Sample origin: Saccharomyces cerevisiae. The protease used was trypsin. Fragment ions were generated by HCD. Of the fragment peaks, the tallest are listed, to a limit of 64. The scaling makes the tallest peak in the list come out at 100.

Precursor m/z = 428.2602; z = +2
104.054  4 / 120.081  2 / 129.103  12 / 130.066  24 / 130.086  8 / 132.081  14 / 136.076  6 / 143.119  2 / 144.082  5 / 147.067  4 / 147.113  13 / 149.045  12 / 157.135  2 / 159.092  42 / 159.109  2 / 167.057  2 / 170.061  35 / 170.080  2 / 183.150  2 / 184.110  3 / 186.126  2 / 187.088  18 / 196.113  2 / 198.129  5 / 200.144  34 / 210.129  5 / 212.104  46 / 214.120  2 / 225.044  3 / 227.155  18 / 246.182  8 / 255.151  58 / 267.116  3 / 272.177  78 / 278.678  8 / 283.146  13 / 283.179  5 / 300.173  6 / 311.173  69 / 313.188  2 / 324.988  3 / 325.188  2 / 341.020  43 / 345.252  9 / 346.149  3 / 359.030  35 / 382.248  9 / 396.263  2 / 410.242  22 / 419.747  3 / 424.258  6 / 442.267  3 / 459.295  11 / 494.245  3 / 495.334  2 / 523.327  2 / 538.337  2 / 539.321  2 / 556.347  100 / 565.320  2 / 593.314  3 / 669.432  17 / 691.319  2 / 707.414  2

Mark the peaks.
147.113 y1; 246.182 y2; 345.252 y3; 459.295 y4; 556.347 y5; 278.678 y5++; 669.432 y6; 300.173 b2; 129.103 y1-H2O; 130.086 y1-NH3; 442.267 y4-NH3; 539.321 y5-NH3; 494.245 b4-NH3; 593.314 b5-NH3; 272.177 a2; 419.747 precursor-NH3++; 311.173 internal PNV; 313.188 internal NVV; 325.188 internal LPN; 410.242 internal PNVV; 424.258 internal LPNV; 159.092 Imm-W

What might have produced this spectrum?
WLPNVVK [99%]

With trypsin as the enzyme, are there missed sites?
None.

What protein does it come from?
Large ribosomal subunit protein bL28m (MRPL24, P36525), residues 96 to 102.

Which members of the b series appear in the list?
b2.

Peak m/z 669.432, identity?
Peak m/z 669.432 -> y6: the last 6 residues (LPNVVK), charge 1+.